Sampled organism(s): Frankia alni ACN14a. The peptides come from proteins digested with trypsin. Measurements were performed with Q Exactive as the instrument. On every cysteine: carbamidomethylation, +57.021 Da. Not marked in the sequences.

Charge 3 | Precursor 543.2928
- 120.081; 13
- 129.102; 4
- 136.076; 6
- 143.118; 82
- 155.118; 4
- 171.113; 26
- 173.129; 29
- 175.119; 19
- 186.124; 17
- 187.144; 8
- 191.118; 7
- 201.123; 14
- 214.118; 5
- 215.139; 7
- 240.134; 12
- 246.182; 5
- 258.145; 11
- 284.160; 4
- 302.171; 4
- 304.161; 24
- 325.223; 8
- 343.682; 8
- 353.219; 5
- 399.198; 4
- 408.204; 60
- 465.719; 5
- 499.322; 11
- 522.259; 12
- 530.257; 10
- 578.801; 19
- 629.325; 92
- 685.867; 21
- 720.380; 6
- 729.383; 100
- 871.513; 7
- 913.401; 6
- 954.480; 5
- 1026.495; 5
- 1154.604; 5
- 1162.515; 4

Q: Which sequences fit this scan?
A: GLSITLIDERPEER (prob. 99%)

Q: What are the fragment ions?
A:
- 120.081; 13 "unknown"
- 129.102; 4 "unknown"
- 136.076; 6 "unknown"
- 143.118; 82 "a2"
- 155.118; 4 "unknown"
- 171.113; 26 "b2"
- 173.129; 29 "int. LS-CO"
- 175.119; 19 "y1"
- 186.124; 17 "unknown"
- 187.144; 8 "int. IT-CO"
- 191.118; 7 "unknown"
- 201.123; 14 "int. LS"
- 214.118; 5 "unknown"
- 215.139; 7 "int. IT"
- 240.134; 12 "b3-H2O"
- 246.182; 5 "unknown"
- 258.145; 11 "b3"
- 284.160; 4 "int. SIT-H2O"
- 302.171; 4 "int. SIT"
- 304.161; 24 "y2"
- 325.223; 8 "unknown"
- 343.682; 8 "y5(2+)"
- 353.219; 5 "b4-H2O"
- 399.198; 4 "y6-H2O(2+)"
- 408.204; 60 "y6(2+)"
- 465.719; 5 "y7(2+)"
- 499.322; 11 "unknown"
- 522.259; 12 "y8(2+)"
- 530.257; 10 "y4"
- 578.801; 19 "y9(2+)"
- 629.325; 92 "y10(2+)"
- 685.867; 21 "y11(2+)"
- 720.380; 6 "y12-H2O(2+)"
- 729.383; 100 "y12(2+)"
- 871.513; 7 "unknown"
- 913.401; 6 "y7-NH3"
- 954.480; 5 "unknown"
- 1026.495; 5 "unknown"
- 1154.604; 5 "unknown"
- 1162.515; 4 "unknown"

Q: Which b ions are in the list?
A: b2 and b3.